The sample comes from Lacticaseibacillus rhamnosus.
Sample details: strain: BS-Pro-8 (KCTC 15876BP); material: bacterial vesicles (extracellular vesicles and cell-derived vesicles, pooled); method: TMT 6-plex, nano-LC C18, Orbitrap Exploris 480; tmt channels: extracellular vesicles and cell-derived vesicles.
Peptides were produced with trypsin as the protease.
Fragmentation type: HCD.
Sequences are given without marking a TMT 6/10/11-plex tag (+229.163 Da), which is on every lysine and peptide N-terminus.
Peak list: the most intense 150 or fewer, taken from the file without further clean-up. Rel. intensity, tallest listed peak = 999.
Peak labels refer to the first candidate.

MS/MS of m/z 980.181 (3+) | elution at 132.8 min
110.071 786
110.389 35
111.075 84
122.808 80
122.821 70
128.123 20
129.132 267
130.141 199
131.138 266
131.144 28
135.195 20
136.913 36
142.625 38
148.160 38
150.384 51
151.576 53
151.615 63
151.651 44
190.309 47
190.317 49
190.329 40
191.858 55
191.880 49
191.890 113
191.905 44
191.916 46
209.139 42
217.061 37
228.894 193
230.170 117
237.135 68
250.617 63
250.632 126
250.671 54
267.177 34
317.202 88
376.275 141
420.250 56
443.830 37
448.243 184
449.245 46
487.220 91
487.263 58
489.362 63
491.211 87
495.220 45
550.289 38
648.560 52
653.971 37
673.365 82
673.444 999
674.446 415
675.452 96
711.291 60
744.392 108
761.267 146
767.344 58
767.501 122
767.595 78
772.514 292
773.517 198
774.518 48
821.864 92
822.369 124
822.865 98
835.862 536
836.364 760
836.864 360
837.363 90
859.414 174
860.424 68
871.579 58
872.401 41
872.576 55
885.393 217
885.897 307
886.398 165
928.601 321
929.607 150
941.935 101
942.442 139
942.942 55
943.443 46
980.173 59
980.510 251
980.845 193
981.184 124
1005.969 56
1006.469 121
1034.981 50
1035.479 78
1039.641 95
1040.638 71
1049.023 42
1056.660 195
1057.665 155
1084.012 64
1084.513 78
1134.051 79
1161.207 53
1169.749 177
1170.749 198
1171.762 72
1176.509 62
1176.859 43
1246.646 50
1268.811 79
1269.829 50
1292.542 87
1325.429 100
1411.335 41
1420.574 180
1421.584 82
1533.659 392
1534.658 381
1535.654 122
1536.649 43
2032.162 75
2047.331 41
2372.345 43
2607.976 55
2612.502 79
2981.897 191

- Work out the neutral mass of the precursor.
  A neutral mass of 2937.521 Da follows from (m/z − 1.00728) × 3.

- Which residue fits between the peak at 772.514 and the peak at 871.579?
  Subtraction gives 99.065, which matches the residue mass of valine (V) (99.068).

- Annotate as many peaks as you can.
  [(376.275, "y1"), (489.362, "y2"), (673.444, "y4"), (772.514, "y5"), (871.579, "y6"), (928.601, "y7"), (1056.660, "y8"), (1169.749, "y9"), (1268.811, "y10"), (317.202, "b1"), (448.243, "b2"), (744.392, "b5"), (859.414, "b6"), (1176.509, "b9"), (1420.574, "b11"), (1533.659, "b12"), (835.862, "b13^2+"), (885.393, "b14^2+"), (941.935, "b15^2+"), (1005.969, "b16^2+"), (1084.012, "b18^2+"), (1039.641, "y8-NH3"), (420.250, "a2"), (980.173, "precursor^3+"), (209.139, "internal-HV-CO"), (237.135, "internal-HV"), (495.220, "internal-DELH"), (110.071, "imm H"), (230.170, "tag ion"), (128.123, "reporter ion"), (129.132, "reporter ion"), (130.141, "reporter ion"), (131.138, "reporter ion"), (131.144, "reporter ion"), (111.075, "imm H M+1"), (449.245, "b2 M+1"), (674.446, "y4 M+1"), (675.452, "y4 M+2"), (773.517, "y5 M+1"), (774.518, "y5 M+2"), (836.364, "b13^2+ M+1"), (836.864, "b13^2+ M+2"), (837.363, "b13^2+ M+3"), (860.424, "b6 M+1"), (872.576, "y6 M+1"), (885.897, "b14^2+ M+1"), (886.398, "b14^2+ M+2"), (929.607, "y7 M+1"), (942.442, "b15^2+ M+1"), (942.942, "b15^2+ M+2"), (943.443, "b15^2+ M+3"), (1006.469, "b16^2+ M+1"), (1040.638, "y8-NH3 M+1"), (1057.665, "y8 M+1"), (1084.513, "b18^2+ M+1"), (1170.749, "y9 M+1"), (1171.762, "y9 M+2"), (1421.584, "b11 M+1"), (1534.658, "b12 M+1"), (1535.654, "b12 M+2"), (1536.649, "b12 M+3")]

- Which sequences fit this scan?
  SMPQADSDDDELHVIQGVVPSLK, probability 0.99

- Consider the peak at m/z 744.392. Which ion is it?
  Ion: b5. m/z: 744.392. Corresponds to the first 5 residues (SMPQA), charge 1+.

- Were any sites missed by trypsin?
  No missed sites.

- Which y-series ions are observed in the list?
  y1, y2, y4, y5, y6, y7, y8, y9 and y10.